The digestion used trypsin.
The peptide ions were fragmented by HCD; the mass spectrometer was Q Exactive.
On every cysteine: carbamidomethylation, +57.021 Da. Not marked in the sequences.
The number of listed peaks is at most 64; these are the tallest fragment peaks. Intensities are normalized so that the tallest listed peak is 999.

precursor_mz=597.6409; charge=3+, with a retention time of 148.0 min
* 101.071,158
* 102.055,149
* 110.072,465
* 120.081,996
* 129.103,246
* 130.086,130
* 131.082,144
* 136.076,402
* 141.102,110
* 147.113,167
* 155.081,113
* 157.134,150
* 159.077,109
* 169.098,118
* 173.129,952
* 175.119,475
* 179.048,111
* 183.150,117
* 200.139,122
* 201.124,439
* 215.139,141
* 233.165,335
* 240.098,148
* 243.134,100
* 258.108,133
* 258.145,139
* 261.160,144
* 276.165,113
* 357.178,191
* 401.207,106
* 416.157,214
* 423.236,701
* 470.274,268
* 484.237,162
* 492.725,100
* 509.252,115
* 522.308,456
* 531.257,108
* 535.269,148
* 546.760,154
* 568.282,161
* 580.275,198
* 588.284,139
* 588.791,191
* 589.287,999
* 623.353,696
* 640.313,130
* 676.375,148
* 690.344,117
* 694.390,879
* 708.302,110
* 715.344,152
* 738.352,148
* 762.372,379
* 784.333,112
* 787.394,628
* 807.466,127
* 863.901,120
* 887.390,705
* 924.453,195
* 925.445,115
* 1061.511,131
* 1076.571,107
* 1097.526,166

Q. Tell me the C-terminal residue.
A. Arginine, symbol R.

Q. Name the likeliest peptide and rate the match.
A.
1) SLDYHVDGPIATVFTR - 0.99

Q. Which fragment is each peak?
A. 120.081 imm F | 173.129 a2 | 694.390 y6 | 887.390 b8 | 423.236 y3 | 623.353 y5 | 787.394 y14-NH3++ | 175.119 y1 | 110.072 imm H | 522.308 y4 | 201.124 b2 | 136.076 imm Y | 416.157 int(DYH) | 1097.526 b10 | 715.344 b6 | 676.375 y6-H2O | 276.165 y2 | 155.081 int(GP) | 1076.571 y10 | 492.725 b9++

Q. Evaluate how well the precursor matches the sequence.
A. Calculation gives m/z 597.6406, hence an error of +0.5 ppm.

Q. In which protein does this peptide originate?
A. Gamma-tubulin complex component 3 (TUBGCP3, Q96CW5, Homo sapiens), residues 639 to 654; number of other genes with the same peptide: 11.

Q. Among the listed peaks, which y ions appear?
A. y1, y2, y3, y4, y5, y6 and y10.